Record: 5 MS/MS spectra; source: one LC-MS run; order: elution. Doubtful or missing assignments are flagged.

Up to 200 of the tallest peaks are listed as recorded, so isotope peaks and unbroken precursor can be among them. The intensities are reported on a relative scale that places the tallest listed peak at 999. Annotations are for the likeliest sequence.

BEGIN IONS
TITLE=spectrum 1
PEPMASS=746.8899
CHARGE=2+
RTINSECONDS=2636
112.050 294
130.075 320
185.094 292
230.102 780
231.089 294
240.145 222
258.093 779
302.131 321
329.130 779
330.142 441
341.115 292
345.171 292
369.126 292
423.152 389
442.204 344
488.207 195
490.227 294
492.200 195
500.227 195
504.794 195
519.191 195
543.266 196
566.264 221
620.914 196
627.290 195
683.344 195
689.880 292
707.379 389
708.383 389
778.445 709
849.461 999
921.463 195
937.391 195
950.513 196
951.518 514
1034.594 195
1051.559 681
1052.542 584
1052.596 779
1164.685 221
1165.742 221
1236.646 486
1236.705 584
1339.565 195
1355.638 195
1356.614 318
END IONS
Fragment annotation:
| m/z | ion |
|---|---|
| 707.379 | y7 |
| 849.461 | y9 +AA |
| 950.513 | y10 +T |
| 1051.559 | y11 +T |
| 258.093 | b2 +PC(cam) |
| 329.130 | b3 +A |
| 543.266 | b5 +LT |
| 230.102 | a2 |
Hits: {"PC(cam)ALTTAAGASFVAR": "90%"}
Molecular formula: C64H105N19O20S
Measured neutral mass: 1491.765 Da

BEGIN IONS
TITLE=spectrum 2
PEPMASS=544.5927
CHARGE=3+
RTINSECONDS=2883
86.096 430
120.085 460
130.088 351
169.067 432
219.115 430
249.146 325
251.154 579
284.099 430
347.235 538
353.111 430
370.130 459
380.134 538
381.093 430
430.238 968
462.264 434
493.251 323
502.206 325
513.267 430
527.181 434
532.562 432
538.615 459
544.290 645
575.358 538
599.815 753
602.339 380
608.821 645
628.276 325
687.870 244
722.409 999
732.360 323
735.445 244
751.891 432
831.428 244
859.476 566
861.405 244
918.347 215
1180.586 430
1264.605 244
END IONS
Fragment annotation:
| m/z | ion |
|---|---|
| 347.235 | y3 +TVK |
| 462.264 | y4 +D |
| 575.358 | y5 +L |
| 722.409 | y6 +F |
| 859.476 | y7 +H |
| 430.238 | y7^2+ |
| 608.821 | y10^2+ +EDL |
| 130.088 | y1-17 |
| 599.815 | y10-18^2+ |
| 527.181 | b5-18 |
| 86.096 | imm(L/I) |
Hits: {"EGDNEDLHFLDTVK": "90%"}
Molecular formula: C70H106N18O27
Taxon: Helicobacter pylori
Measured neutral mass: 1630.756 Da

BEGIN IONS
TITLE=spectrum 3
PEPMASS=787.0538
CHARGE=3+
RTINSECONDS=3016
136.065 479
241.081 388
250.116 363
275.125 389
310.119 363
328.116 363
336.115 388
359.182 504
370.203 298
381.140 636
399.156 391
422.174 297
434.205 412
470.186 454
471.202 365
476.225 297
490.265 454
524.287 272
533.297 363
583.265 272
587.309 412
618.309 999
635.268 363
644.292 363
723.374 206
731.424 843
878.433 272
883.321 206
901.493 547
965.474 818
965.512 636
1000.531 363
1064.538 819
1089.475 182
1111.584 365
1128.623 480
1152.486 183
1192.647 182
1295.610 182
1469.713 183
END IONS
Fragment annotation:
| m/z | ion |
|---|---|
| 490.265 | y4 |
| 618.309 | y5 +Q |
| 878.433 | y7 +M(ox)I |
| 965.474 | y8 +S |
| 1064.538 | y9 +V |
| 1469.713 | y12 +NYQ |
| 635.268 | b6 |
| 1295.610 | b12 |
| 241.081 | b2-18 |
| 328.116 | b3-18 |
| 399.156 | b4-18 |
| 470.186 | b5-18 |
| 434.205 | int(GVNY) |
Hits: {"EESAAFVGVNYQVSM(ox)IQNQTK": "90%"}
Molecular formula: C101H159N27O36S
Measured neutral mass: 2358.140 Da

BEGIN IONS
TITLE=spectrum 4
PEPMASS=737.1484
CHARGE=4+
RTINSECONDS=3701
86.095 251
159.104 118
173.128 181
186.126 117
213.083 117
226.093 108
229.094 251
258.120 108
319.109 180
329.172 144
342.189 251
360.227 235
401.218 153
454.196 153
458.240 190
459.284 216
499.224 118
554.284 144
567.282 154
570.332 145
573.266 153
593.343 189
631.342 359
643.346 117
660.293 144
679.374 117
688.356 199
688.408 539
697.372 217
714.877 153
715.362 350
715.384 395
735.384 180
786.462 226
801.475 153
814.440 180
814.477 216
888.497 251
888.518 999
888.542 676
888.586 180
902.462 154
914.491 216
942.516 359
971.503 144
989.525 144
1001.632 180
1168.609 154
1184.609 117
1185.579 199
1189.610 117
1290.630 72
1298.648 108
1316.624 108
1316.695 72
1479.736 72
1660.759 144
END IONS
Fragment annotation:
| m/z | ion |
|---|---|
| 360.227 | y3 +NVK |
| 459.284 | y4 +V |
| 688.408 | y6 +TQ |
| 801.475 | y7 +I |
| 888.518 | y8 +S |
| 458.240 | b4 |
| 715.384 | b7 +LGS |
| 814.440 | b8 +V |
| 942.516 | b9 +Q |
| 1185.579 | b11 +N(deam)Q |
| 1316.624 | b12 +M |
| 715.362 | b13^2+ +I |
| 570.332 | y5-17 |
| 554.284 | b5-17 |
| 697.372 | b7-18 |
| 229.094 | int(NN) |
| 86.095 | imm(L/I) |
Hits: {"VRSDLGSVQN(deam)QMISTVNNISITQVNVK": "35%", "VRSDLGSVQNQ(deam)MISTVNNISITQVNVK": "25%", "VRSDLGSVQNQMISTVNNISITQVNVK via the M+1 peak": "10%", "VRSDLGSVQNQMISTVN(deam)NISITQVNVK": "10%", "none of these": "20%"}
Measured neutral mass: 2944.564 Da

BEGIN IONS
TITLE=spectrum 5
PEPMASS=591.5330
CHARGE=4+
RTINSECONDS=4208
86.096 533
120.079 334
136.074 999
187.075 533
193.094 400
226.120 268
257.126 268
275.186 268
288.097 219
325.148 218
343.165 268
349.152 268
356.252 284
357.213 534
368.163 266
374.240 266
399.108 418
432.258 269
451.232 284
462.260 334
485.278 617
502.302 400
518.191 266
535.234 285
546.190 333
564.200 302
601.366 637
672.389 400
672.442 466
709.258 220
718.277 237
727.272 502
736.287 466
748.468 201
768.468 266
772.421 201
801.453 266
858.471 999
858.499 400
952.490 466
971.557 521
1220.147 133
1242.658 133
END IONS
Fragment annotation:
| m/z | ion |
|---|---|
| 374.240 | y3 +QVK |
| 502.302 | y4 +Q |
| 601.366 | y5 +V |
| 801.453 | y7 +EA |
| 858.471 | y8 +G |
| 971.557 | y9 +I |
| 564.200 | b5 |
| 727.272 | b6 +Y |
| 357.213 | y3-17 |
| 485.278 | y4-17 |
| 399.108 | b4-18 |
| 546.190 | b5-18 |
| 709.258 | b6-18 |
| 257.126 | int(QQ) |
| 349.152 | int(GYQ) |
| 368.163 | int(GFY) |
| 86.096 | imm(L/I) |
| 120.079 | imm(F) |
| 136.074 | imm(Y) |
Hits: {"EDDGFYMSVGYQIGEAVQQVK": "90%"}
Molecular formula: C104H155N25O36S
Measured neutral mass: 2362.103 Da

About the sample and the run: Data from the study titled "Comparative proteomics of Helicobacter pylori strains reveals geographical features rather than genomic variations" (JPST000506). The sample: organism: Helicobacter pylori. Protease used: trypsin.